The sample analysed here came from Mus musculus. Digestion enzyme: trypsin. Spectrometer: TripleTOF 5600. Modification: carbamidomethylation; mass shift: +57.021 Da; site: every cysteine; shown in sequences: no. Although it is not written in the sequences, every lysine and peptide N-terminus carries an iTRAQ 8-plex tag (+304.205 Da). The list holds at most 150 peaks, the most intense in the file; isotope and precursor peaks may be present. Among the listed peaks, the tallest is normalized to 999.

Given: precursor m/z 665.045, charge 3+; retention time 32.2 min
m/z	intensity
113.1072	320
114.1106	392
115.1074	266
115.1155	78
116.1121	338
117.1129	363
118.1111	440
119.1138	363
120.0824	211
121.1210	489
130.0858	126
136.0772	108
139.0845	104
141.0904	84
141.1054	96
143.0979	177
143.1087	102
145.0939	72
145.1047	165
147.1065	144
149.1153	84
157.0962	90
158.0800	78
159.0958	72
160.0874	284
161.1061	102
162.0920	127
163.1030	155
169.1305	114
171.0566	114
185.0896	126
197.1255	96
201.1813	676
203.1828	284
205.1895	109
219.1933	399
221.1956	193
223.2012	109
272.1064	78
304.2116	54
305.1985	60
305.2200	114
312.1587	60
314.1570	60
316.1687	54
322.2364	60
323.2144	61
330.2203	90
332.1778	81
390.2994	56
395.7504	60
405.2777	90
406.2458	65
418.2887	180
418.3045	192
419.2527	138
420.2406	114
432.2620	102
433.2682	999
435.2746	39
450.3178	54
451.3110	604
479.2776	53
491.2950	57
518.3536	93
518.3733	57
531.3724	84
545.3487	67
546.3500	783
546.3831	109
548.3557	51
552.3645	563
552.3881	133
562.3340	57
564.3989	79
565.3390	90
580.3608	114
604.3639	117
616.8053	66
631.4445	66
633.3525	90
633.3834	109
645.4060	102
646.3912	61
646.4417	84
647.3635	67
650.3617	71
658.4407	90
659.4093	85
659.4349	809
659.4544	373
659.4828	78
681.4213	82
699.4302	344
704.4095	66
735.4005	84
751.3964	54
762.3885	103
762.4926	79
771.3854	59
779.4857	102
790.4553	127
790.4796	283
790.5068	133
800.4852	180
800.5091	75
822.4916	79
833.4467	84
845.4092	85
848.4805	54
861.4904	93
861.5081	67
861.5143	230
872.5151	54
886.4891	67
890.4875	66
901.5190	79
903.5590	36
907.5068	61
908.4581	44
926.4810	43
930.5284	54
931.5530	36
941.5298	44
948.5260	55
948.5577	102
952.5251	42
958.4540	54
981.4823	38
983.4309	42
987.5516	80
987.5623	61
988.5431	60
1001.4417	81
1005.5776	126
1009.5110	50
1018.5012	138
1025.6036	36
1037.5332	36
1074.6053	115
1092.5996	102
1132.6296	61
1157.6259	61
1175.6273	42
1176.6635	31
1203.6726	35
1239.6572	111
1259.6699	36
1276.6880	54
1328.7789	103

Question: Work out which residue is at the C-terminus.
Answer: Lysine, K.

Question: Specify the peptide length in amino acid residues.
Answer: The peptide is 13 residues long.

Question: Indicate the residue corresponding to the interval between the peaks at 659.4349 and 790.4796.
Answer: Taking the difference yields 131.0447, in agreement with methionine (M), residue mass 131.0405.

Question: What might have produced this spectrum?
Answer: QILMASGSTTFTK (99%)

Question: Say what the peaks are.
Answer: {"433.2682": "b1", "659.4349": "b3", "546.3500": "b2", "451.3110": "y1", "552.3645": "y2", "121.1210": "tag reporter", "118.1111": "tag reporter", "114.1106": "tag reporter", "119.1138": "tag reporter", "117.1129": "tag reporter", "699.4302": "y3", "116.1121": "tag reporter", "113.1072": "tag reporter", "790.4796": "b4", "115.1074": "tag reporter", "861.5143": "b5", "800.4852": "y4", "1005.5776": "b7", "1074.6053": "b8-H2O", "948.5577": "b6", "1092.5996": "b8", "518.3536": "a2", "405.2777": "a1", "681.4213": "y3-H2O", "901.5190": "y5", "115.1155": "tag reporter", "631.4445": "a3", "1132.6296": "y8", "987.5623": "b7-H2O", "930.5284": "b6-H2O", "316.1687": "internal-LMA", "1276.6880": "b10-H2O", "1175.6273": "b9-H2O", "1203.6726": "y9"}

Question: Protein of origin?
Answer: Pre-mRNA-processing-splicing factor 8 (Prpf8, Q99PV0), residues 1246 to 1258.

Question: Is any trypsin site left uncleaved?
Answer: None present.